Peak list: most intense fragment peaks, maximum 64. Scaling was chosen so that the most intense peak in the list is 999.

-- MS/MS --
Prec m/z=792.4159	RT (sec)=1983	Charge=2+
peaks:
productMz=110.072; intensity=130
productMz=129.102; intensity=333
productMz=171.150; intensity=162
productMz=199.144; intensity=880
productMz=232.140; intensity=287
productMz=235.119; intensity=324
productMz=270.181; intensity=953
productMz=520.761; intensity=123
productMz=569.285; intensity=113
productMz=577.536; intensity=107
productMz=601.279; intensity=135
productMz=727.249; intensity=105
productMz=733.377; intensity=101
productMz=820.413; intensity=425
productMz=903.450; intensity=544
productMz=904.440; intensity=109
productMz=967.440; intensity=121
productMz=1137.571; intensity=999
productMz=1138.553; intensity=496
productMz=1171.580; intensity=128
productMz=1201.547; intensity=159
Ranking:
* VVALPHM(+15.99)SSATIEGR (99%)
Mods: oxidation on M7
Formula: C67H114N20O22S
Calculated monoisotopic mass: 1582.8137 Da
Error: +2.2 ppm
Intensity explained: 64%
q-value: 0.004
Protein: Glyoxylate reductase (HYPDE_41643, N0BHT9)
Order not fixed by the main ion series: P5-H6, S9-E13, G14-R15
Identified fragments:
m/z 110.07: imm(H)
m/z 171.15: a2
m/z 199.14: b2
m/z 232.14: y2
m/z 235.12: PH internal
m/z 270.18: b3
m/z 569.29: y11-CH4SO++
m/z 601.28: y11++
m/z 733.38: y7
m/z 820.41: y8
m/z 903.45: y9-CH4SO
m/z 967.44: y9
m/z 1201.55: y11

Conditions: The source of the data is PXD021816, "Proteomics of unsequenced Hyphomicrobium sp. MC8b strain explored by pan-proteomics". Sample species: Hyphomicrobium sp. MC8b. Proteins were digested with trypsin. MS used: Q Exactive HF.